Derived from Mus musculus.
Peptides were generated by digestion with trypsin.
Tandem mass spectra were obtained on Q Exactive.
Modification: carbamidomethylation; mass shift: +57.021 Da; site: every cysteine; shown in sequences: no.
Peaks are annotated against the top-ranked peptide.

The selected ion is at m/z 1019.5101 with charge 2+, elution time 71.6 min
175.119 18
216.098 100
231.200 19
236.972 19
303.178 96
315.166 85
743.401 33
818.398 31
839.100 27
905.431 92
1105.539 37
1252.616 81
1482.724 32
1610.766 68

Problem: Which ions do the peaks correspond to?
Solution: y1+ at 175.12, y2+ at 303.18, y7+ at 818.40, y8+ at 905.43, y10+ at 1105.54, y11+ at 1252.62, y14+ at 1610.77, b2+ at 216.10, b3+ at 315.17

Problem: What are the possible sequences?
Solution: TNVIETQFTVSGLTEDQR
Est. probability: 99%